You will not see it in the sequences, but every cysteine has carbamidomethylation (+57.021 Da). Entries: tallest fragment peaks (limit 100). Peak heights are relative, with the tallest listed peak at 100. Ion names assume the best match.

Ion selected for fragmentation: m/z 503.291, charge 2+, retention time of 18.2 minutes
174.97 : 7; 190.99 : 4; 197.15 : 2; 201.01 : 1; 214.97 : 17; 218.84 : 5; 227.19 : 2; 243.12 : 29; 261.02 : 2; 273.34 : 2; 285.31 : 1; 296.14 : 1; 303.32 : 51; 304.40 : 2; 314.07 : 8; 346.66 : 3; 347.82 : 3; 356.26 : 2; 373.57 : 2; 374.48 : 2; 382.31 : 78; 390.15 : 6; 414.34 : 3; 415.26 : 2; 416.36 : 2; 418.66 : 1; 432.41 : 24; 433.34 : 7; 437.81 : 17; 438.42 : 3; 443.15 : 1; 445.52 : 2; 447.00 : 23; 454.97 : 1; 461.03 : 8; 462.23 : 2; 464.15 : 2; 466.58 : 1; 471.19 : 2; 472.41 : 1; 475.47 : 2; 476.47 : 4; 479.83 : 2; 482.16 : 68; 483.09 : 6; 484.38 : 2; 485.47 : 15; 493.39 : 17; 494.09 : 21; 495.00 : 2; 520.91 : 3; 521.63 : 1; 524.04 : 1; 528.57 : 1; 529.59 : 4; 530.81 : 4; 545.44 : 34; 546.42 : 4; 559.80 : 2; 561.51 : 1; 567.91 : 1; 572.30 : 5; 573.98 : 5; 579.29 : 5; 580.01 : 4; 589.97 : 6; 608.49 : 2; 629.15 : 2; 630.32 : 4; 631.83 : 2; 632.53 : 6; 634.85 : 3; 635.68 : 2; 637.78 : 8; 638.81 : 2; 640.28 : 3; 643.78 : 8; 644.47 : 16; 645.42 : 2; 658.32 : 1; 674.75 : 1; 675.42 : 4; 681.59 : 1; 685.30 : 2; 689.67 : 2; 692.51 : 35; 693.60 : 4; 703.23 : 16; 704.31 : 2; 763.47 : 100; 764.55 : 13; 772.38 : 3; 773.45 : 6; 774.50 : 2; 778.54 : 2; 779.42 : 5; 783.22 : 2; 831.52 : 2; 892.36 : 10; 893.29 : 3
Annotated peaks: 174.97 y1+ +R, 303.32 y2+ +K, 432.41 y3+ +E, 545.44 y4+ +I, 692.51 y5+ +F, 763.47 y6+ +A, 382.31 y6++, 892.36 y7+ +E, 447.00 y7++, 243.12 b2+ +IE, 314.07 b3+ +A, 703.23 b6+ +FIE, 831.52 b7+ +K, 437.81 y7-H2O++, 685.30 b6-H2O+, 214.97 a2+, 494.09 precursor-H2O++, 433.34 y3+ isotope, 546.42 y4+ isotope, 693.60 y5+ isotope, 704.31 b6+ isotope, 764.55 y6+ isotope, 893.29 y7+ isotope
Peptide: IEAFIEKR
Probability correct: 99%
Modifications: none
Calculated mass: 1004.5655 Da
Share of listed intensity explained: 61%
Bonds covered: 7 of 7
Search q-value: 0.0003
Protein match: Methyltransferase (mtgB, A0A1F2PLH1)
Residues: 463-470
Residues the ladder does not order: none

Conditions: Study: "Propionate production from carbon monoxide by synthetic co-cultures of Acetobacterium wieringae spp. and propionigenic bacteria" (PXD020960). Organisms in this study: Acetobacterium wieringae and Anaerotignum neopropionicum DSM 3847. Experimental condition: strain: Acetobacterium wieringae strain JM + Anaerotignum neopropionicum DSM 3847; material: cell pellet; treatment: carbon monoxide with 20 mM acetate; medium: basal medium with 1 mM formate, 0.1 g/L yeast extract, 20 mM acetate, CO/N2/CO2 (50:30:20) headspace; time: day 4; extract: SDS lysate, in-gel trypsin digest; fraction: gel slice 1. The proteins had been digested by trypsin. Instrument used: LTQ Orbitrap. Fragmentation used: CID. The fragment scans are low resolution (about ±0.5 m/z).